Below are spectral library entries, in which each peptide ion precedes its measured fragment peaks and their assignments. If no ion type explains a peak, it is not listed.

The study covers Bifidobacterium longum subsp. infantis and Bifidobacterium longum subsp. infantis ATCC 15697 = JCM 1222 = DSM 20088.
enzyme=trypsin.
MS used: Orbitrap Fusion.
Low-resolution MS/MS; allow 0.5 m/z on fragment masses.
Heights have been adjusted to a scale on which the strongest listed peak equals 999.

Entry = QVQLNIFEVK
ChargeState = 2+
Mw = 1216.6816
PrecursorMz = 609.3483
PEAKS
228.2 (rel. int. 33) = b2
246.2 (rel. int. 45) = y2
339.2 (rel. int. 230) = b3-NH3
357.2 (rel. int. 39) = y3-H2O
375.3 (rel. int. 80) = y3
452.2 (rel. int. 100) = b4-NH3
495.8 (rel. int. 77) = y8++
522.4 (rel. int. 256) = y4
523.3 (rel. int. 53) = y4 iso1
566.3 (rel. int. 81) = b5-NH3
600.4 (rel. int. 999) = parent-H2O++
635.5 (rel. int. 135) = y5
636.4 (rel. int. 40) = y5 iso1
679.4 (rel. int. 243) = b6-NH3
680.4 (rel. int. 110) = b6-NH3 iso1
749.5 (rel. int. 319) = y6
750.5 (rel. int. 95) = y6 iso1
826.5 (rel. int. 59) = b7-NH3
862.6 (rel. int. 186) = y7
863.5 (rel. int. 94) = y7 iso1
955.5 (rel. int. 61) = b8-NH3
990.6 (rel. int. 188) = y8
991.6 (rel. int. 106) = y8 iso1
1054.6 (rel. int. 76) = b9-NH3
$$$$
Reliability: 99%